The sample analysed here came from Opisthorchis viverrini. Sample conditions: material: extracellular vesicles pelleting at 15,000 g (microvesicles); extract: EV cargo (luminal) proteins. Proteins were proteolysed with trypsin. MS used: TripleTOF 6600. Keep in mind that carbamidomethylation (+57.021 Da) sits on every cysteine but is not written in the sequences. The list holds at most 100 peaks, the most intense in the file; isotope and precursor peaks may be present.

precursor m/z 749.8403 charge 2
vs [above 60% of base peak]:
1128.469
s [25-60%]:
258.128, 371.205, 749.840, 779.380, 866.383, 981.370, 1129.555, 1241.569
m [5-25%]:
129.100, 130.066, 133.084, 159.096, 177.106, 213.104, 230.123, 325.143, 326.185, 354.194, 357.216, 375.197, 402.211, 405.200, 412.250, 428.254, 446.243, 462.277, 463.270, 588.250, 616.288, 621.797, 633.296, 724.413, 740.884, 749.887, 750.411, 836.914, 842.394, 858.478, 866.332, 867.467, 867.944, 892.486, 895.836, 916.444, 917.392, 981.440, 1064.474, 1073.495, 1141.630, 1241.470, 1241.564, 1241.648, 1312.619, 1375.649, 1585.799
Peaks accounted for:
258.13  b2
371.21  b3
375.20  y3
446.24  y4
633.30  b5
749.84  precursor++
866.38  y7
1064.47  y9-CH4SO
1128.47  y9
1241.56  y10
1312.62  y11
Best candidate: WALFDSM(ox)WAAER, probability 99%
Molecular formula: C69H95N17O19S | Precursor mass error: -3.4 ppm